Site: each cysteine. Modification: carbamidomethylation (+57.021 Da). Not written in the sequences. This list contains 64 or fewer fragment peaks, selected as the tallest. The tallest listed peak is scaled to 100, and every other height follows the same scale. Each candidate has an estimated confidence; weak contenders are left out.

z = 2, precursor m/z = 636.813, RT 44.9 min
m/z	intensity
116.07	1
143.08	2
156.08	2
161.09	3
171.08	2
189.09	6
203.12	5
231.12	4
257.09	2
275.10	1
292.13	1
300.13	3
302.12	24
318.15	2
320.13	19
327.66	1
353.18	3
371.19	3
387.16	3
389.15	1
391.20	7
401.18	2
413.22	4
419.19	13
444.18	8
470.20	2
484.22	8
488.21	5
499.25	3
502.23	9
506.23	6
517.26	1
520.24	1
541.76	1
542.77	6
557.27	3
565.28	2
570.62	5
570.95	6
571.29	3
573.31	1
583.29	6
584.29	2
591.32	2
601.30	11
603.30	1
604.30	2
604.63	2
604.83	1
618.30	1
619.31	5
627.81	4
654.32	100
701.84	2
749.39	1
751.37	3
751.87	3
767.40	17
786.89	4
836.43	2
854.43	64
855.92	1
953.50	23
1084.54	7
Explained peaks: {"y1 +H": 156.08, "y3 +GS": 300.13, "y4 +S": 387.16, "y5 +G": 444.18, "y6 +L": 557.27, "y7 +P": 654.32, "y7^2": 327.66, "y8 +L": 767.40, "y9 +S": 854.43, "y10 +V": 953.50, "y11 +M": 1084.54, "y11^2": 542.77, "b2 +ST": 189.09, "b3 +M": 320.13, "b4 +V": 419.19, "b5 +S": 506.23, "b6 +L": 619.31, "y8-H2O": 749.39, "y9-H2O": 836.43, "b2-H2O": 171.08, "b3-H2O": 302.12, "b4-H2O": 401.18, "b5-H2O": 488.21, "b6-H2O": 601.30, "a2": 161.09, "a3": 292.13, "a4": 391.20, "a6": 591.32, "prec-H2O^2": 627.81, "int. MV-CO": 203.12, "int. MV": 231.12, "int. MVS": 318.15, "int. PLGSGS": 499.25}
Candidates:
1) STMVSLPLGSGSH (99%)
Modified residues: none | Elemental formula: C53H89N15O19S | Share of listed intensity explained: 81% | Backbone bonds with an ion: 10 of 12 | From protein: Protein cordon-bleu (COBL, O75128) | Protein positions: 363-375 | Species: Homo sapiens | Order not fixed by the main ion series: S1-T2, G11-S12

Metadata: Origin (species): Homo sapiens. Frag. method: HCD.